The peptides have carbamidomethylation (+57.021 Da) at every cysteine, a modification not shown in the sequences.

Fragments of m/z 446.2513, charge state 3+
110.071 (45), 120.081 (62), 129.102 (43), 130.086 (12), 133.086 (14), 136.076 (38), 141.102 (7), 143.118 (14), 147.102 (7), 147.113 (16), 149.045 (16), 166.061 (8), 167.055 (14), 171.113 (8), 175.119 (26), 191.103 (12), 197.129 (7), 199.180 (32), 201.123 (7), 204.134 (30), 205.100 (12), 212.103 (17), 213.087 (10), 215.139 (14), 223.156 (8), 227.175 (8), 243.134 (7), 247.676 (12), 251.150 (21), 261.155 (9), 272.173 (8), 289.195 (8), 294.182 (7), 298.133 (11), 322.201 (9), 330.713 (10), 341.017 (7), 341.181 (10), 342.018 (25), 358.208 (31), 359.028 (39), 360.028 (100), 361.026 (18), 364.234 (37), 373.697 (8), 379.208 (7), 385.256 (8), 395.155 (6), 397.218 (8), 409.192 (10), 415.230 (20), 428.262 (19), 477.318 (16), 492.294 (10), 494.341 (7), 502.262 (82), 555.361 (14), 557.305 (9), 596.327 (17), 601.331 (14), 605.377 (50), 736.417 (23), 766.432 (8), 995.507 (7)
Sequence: LLHIQMVSGPNK (99%)
Mods: none; Precursor mass error: -0.9 ppm; Intensity explained: 39%; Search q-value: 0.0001
Peak annotations:
y5+ 502.262
b5+ 605.377
Imm-H 110.071
y1-H2O+ 129.102
b3+ 364.234
a2+ 199.180
y3+ 358.208
b6+ 736.417
y4+ 415.230
b4+ 477.318
y1+ 147.113
y6+ 601.331
y1-NH3+ 130.086
int LHIQ 492.294
y3-NH3+ 341.181
y2+ 261.155
b2+ 227.175
y4-H2O+ 397.218
int HIQ 379.208

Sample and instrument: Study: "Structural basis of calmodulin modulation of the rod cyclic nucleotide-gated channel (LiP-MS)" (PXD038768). This sample is of Bos taurus origin. Sample conditions: material: rod outer segment membranes. The digesting enzyme was trypsin. Measured on Orbitrap Exploris 480 (HCD).